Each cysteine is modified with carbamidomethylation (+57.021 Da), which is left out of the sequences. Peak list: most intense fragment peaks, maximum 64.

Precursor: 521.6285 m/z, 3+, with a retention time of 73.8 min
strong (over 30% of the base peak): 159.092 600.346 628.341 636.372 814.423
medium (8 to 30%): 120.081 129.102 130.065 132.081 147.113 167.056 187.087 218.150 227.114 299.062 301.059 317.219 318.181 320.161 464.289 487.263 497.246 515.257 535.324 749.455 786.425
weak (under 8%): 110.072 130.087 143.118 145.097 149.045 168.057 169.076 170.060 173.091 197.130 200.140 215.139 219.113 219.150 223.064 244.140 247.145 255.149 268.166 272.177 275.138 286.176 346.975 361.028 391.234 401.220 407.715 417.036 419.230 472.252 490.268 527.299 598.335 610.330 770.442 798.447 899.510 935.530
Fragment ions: 147.113 -> y1 | 218.150 -> y2 | 317.219 -> y3 | 464.289 -> y4 | 535.324 -> y5 | 268.166 -> y5^2+ | 636.372 -> y6 | 749.455 -> y7 | 935.530 -> y8 | 244.140 -> b2 | 515.257 -> b5 | 628.341 -> b6 | 814.423 -> b7 | 407.715 -> b7^2+ | 129.102 -> y1-18 | 130.087 -> y1-17 | 200.140 -> y2-18 | 227.114 -> b2-17 | 497.246 -> b5-18 | 610.330 -> b6-18 | 487.263 -> a5 | 600.346 -> a6 | 786.425 -> a7 | 145.097 -> TA-28 internal | 173.091 -> TA internal | 197.130 -> LT-18 internal | 215.139 -> LT internal | 219.113 -> AF internal | 219.150 -> FV-28 internal | 247.145 -> FV internal | 286.176 -> LTA internal | 318.181 -> AFV internal | 320.161 -> TAF internal | 401.220 -> WLT internal | 419.230 -> TAFV internal | 472.252 -> WLTA internal | 120.081 -> immonium F | 159.092 -> immonium W
Suggested sequence: SRPSSLWLTAFVAK
Match confidence: almost certain
PTMs: none
Chemical formula: C73H115N19O19
Theoretical neutral mass: 1561.8617 Da
Bond coverage: 10 of 13
Protein: NTR domain-containing protein (DPMN_128611, A0A9D4JWL6)
Order taken from the database: S1-R2, P3-S5

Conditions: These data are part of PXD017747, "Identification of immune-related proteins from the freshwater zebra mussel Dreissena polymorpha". Species of origin: Dreissena polymorpha. Digestion of the proteins employed trypsin. Analysis was carried out on Q Exactive HF.